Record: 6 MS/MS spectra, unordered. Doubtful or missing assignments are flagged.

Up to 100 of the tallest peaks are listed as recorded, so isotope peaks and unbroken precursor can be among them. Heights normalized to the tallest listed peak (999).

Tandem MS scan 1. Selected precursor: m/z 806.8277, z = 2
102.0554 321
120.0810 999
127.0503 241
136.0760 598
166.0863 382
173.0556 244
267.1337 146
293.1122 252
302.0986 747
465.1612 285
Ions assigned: 166.0863 y1; 267.1337 y2; 173.0556 b2; 302.0986 b3; 465.1612 b4; 293.1122 internal EY; 102.0554 E immonium; 120.0810 F immonium; 136.0760 Y immonium
Sequence: DGEYFVEYDGGNTF
Probability correct: 85%
Not ruled out: none close
Chemical formula: C73H93N15O27
Matched intensity: 94%
Cleavages seen: 5 of 13
Cleavage: one end was not made by the enzyme

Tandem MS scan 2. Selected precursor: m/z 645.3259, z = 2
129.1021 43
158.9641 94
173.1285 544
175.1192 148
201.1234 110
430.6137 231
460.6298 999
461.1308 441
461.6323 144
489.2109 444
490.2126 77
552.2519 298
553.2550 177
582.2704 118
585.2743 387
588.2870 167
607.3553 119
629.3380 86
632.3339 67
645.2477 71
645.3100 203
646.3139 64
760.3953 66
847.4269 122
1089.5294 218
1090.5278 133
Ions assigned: 175.1192 y1; 632.3339 y5; 760.3953 y6; 847.4269 y7; 1089.5294 y10; 201.1234 b2; 173.1285 a2; 1090.5278 y10 M+1
Sequence: TVGGQSQESQLR
Probability correct: 90%
Not ruled out: none close
Chemical formula: C51H88N18O21
Matched intensity: 25%
Cleavages seen: 5 of 11
Cleavage: one end was not made by the enzyme

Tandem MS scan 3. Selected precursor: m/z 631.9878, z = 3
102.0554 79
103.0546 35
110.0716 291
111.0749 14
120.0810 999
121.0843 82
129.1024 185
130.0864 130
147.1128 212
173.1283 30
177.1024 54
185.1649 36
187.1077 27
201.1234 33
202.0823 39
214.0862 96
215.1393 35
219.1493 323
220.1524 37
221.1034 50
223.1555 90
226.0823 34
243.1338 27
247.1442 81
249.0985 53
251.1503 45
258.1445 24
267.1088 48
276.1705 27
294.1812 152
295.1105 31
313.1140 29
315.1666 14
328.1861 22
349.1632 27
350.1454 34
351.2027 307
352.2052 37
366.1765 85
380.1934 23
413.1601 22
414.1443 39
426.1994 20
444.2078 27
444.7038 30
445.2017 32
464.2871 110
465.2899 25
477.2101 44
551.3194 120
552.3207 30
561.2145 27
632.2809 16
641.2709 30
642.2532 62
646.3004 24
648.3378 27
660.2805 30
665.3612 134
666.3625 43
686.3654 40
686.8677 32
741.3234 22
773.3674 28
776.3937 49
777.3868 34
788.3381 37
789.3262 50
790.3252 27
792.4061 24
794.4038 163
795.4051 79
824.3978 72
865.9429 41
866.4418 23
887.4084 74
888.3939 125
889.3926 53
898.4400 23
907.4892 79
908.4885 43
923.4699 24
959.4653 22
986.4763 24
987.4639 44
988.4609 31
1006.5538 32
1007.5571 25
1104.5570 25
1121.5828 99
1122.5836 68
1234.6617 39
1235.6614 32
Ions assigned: 147.1128 y1; 294.1812 y2; 351.2027 y3; 464.2871 y4; 551.3194 y5; 665.3612 y6; 794.4038 y7; 907.4892 y8; 1006.5538 y9; 1121.5828 y10; 1234.6617 y11; 686.3654 y12 2+; 247.1442 b2; 660.2805 b5; 773.3674 b6; 888.3939 b7; 444.7038 b7 2+; 987.4639 b8; 129.1024 y1-H2O; 130.0864 y1-NH3; 276.1705 y2-H2O; 648.3378 y6-NH3; 776.3937 y7-H2O; 1104.5570 y10-NH3; 824.3978 b7-CH4SO; 219.1493 a2; 959.4653 a8; 173.1283 internal SL-CO; 201.1234 internal SL; 202.0823 internal NS; 215.1393 internal LE-CO; 223.1555 internal HI-CO; 243.1338 internal LE; 251.1503 internal HI; 258.1445 internal SLG; 267.1088 internal Q(deam)H; 295.1105 internal FM(ox); 315.1666 internal NSL; 328.1861 internal IDV; 366.1765 internal HID; 380.1934 internal Q(deam)HI; 414.1443 internal M(ox)Q(deam)H; 444.2078 internal LENS; 561.2145 internal FM(ox)Q(deam)H; 102.0554 E immonium; 110.0716 H immonium; 120.0810 F immonium; 111.0749 H immonium M+1; 121.0843 F immonium M+1; 220.1524 a2 M+1; 352.2052 y3 M+1; 445.2017 b7 2+ M+1; 465.2899 y4 M+1; 552.3207 y5 M+1; 666.3625 y6 M+1; 686.8677 y12 2+ M+1; 795.4051 y7 M+1; 889.3926 b7 M+1; 908.4885 y8 M+1; 988.4609 b8 M+1; 1007.5571 y9 M+1; 1122.5836 y10 M+1; 1235.6614 y11 M+1
Sequence: VFM(ox)Q(deam)HIDVLENSLGFK
Probability correct: 99%
Not ruled out: none close
Chemical formula: C86H132N20O26S
Matched intensity: 83%
Cleavages seen: 13 of 15

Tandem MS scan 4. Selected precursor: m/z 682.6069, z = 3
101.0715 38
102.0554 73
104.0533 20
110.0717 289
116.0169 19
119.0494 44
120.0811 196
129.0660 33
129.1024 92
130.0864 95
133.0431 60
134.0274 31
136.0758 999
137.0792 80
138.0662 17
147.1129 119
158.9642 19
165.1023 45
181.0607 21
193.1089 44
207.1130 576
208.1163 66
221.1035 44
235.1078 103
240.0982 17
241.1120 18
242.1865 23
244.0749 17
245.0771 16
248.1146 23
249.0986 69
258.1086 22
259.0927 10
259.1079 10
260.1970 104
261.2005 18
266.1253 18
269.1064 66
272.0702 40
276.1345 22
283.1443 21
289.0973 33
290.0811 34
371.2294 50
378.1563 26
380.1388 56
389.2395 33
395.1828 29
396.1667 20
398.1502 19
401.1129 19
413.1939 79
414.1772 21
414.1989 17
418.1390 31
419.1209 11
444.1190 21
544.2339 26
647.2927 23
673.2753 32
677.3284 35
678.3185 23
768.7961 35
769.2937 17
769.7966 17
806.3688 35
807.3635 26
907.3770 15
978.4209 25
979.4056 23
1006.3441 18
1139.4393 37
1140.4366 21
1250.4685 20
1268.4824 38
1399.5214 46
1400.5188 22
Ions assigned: 147.1129 y1; 260.1970 y2; 389.2395 y3; 678.3185 y5; 979.4056 y8; 1139.4393 y9; 1268.4824 y10; 1399.5214 y11; 768.7961 y12 2+; 235.1078 b2; 647.2927 b5; 907.3770 b7; 129.1024 y1-H2O; 130.0864 y1-NH3; 242.1865 y2-H2O; 371.2294 y3-H2O; 1250.4685 y10-H2O; 207.1130 a2; 241.1120 internal HM-CO; 245.0771 internal DE; 259.0927 internal Q(deam)E; 266.1253 internal QH; 269.1064 internal HM; 272.0702 internal EC(cam)-H2O; 276.1345 internal FQ; 290.0811 internal EC(cam); 380.1388 internal HME-H2O; 398.1502 internal HME; 401.1129 internal EC(cam)Q(deam)-H2O; 413.1939 internal FQH; 419.1209 internal EC(cam)Q(deam); 544.2339 internal FQHM; 101.0715 Q immonium; 102.0554 E immonium; 104.0533 M immonium; 110.0717 H immonium; 120.0811 F immonium; 133.0431 C(cam) immonium; 136.0758 Y immonium; 137.0792 Y immonium M+1; 208.1163 a2 M+1; 261.2005 y2 M+1; 414.1989 internal FQH M+1; 769.2937 y12 2+ M+1; 769.7966 y12 2+ M+2; 1140.4366 y9 M+1; 1400.5188 y11 M+1
Sequence: AYFQHMEC(cam)GDEC(cam)Q(deam)ELK
Probability correct: 50%
Not ruled out: none close

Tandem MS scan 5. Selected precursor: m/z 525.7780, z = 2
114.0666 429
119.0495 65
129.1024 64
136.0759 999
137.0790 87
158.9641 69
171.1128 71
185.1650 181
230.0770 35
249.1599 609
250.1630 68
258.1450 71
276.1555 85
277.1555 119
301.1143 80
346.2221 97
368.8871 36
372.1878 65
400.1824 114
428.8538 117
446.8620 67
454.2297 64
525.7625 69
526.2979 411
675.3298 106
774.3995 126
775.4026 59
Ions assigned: 276.1555 y2; 675.3298 y6; 774.3995 y7; 277.1555 b2; 129.1024 y1-H2O; 258.1450 y2-H2O; 249.1599 a2; 171.1128 internal VA; 230.0770 internal DN; 301.1143 internal ADN; 400.1824 internal VADN; 136.0759 Y immonium; 137.0790 Y immonium M+1; 250.1630 a2 M+1; 775.4026 y7 M+1
Sequence: YIVADNVEK
Probability correct: 75%
Not ruled out: none close

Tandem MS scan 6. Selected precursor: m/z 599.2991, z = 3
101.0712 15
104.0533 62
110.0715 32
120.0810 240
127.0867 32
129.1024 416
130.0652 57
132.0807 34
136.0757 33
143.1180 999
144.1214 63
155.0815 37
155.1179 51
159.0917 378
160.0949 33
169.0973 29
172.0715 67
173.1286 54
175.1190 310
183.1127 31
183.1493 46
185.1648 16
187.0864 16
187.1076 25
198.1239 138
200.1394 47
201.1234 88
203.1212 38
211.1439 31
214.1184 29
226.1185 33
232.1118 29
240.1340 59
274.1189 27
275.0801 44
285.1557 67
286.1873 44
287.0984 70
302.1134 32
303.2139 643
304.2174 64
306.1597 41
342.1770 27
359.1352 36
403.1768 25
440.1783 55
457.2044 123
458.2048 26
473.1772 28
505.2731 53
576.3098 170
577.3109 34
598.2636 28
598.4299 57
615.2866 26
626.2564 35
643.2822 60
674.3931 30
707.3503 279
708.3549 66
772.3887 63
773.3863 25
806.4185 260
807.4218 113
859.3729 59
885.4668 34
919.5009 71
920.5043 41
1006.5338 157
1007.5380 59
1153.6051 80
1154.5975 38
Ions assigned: 175.1190 y1; 303.2139 y2; 505.2731 y4; 576.3098 y5; 707.3503 y6; 806.4185 y7; 919.5009 y8; 1006.5338 y9; 1153.6051 y10; 285.1557 b2; 342.1770 b3; 457.2044 b4; 643.2822 b5; 286.1873 y2-NH3; 440.1783 b4-NH3; 626.2564 b5-NH3; 859.3729 b7-H2O; 143.1180 a1; 615.2866 a5; 172.0715 internal NG; 173.1286 internal SI-CO; 183.1127 internal SI-H2O; 201.1234 internal SI; 274.1189 internal DW-CO; 287.0984 internal NGD; 302.1134 internal DW; 359.1352 internal GDW; 473.1772 internal NGDW; 104.0533 M immonium; 120.0810 F immonium; 159.0917 W immonium; 144.1214 a1 M+1; 160.0949 W immonium M+1; 304.2174 y2 M+1; 458.2048 b4 M+1; 577.3109 y5 M+1; 708.3549 y6 M+1; 807.4218 y7 M+1; 920.5043 y8 M+1; 1007.5380 y9 M+1
Sequence: (cam)-LNGDWFSIVMASDKR
Probability correct: 70%
Not ruled out: none close

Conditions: Taxon: Rattus norvegicus. The study defines the protein composition of scent marks deposited by female rats and compares it with voided urine and clitoral gland extracts to identify the tissue origin of scent proteins. Samples come from Brown Norway and Wistar Han laboratory females and from wild-caught females, and were analysed by label-free quantitative proteomics. Proteins were proteolysed with trypsin.